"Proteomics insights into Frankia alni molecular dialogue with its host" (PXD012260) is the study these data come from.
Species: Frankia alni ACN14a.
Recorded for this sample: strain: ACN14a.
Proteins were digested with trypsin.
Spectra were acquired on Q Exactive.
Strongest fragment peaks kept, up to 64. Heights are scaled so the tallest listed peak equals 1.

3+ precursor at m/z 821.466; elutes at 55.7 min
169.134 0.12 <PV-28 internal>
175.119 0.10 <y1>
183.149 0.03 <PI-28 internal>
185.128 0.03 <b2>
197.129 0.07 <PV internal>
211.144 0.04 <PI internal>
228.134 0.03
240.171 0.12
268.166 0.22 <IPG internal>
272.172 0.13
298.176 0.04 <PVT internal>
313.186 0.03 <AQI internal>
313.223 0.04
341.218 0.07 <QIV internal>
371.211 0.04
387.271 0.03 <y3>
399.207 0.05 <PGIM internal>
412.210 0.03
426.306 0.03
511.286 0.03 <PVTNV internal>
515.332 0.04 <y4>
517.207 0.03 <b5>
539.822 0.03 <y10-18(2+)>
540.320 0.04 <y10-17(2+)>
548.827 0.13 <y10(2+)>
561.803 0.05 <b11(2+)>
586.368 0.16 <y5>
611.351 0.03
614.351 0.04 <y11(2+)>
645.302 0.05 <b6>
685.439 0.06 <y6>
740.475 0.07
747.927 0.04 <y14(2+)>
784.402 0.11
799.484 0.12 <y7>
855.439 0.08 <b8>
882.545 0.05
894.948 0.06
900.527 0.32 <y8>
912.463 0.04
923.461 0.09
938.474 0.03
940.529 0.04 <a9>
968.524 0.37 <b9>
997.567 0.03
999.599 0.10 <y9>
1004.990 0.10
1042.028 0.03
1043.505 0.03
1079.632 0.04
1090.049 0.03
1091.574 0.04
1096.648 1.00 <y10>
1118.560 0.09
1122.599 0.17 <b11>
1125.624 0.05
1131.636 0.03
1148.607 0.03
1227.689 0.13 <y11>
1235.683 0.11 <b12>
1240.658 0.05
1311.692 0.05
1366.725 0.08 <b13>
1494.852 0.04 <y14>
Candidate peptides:
- ALGC(+57.02)DKPIIPGIMPVTNVAQIVR | probable
Explained intensity: 73% | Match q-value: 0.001 | Protein: Methylenetetrahydrofolate reductase (metF, Q0RNS4) | Protein positions: 194-216 | Organism: Frankia alni | Precursor neutral mass: 2461.376 Da | Order not shown by the fragments: A1-L2, G3-D5, P7-I8, P10-G11, I21-V22